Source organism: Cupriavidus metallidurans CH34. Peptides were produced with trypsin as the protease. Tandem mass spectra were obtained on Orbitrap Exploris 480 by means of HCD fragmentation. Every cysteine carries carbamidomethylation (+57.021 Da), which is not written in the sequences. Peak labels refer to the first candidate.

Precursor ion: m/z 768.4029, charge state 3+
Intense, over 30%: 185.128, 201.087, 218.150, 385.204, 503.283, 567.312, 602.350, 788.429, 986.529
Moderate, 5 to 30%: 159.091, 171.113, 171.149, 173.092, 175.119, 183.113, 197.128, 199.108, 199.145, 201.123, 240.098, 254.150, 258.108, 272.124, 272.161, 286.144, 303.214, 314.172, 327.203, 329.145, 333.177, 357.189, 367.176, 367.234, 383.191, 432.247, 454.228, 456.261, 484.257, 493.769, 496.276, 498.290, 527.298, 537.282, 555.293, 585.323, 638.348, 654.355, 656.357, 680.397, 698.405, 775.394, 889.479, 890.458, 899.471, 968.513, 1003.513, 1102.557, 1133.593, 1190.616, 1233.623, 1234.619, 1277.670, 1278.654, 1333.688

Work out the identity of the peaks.
218.150  y2+ +AK
333.177  y3+ +D
432.247  y4+ +V
503.283  y5+ +A
602.350  y6+ +V
788.429  y7+ +W
889.479  y8+ +T
986.529  y9+ +P
493.769  y9++
1133.593  y10+ +F
1190.616  y11+ +G
185.128  b2+ +IA
314.172  b3+ +E
385.204  b4+ +A
498.290  b5+ +L
585.323  b6+ +S
698.405  b7+ +L
201.123  y2-NH3+
968.513  y9-H2O+
680.397  b7-H2O+
171.113  internal VA
173.092  internal AE-CO
199.108  internal PT
201.087  internal AE
240.098  internal EQ-H2O
254.150  internal ALS-H2O
258.108  internal EQ
272.124  internal AEA
272.161  internal ALS
329.145  internal AEQ
357.189  internal WVA
456.261  internal WVAV
484.257  internal PTWV
555.293  internal PTWVA
159.091  immonium W

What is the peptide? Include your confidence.
IAEALSLAEQSGFPTWVAVDAK
Confidence: 0.99
Other contenders: none in contention

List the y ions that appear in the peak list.
y2, y3, y4, y5, y6, y7, y8, y9, y10 and y11.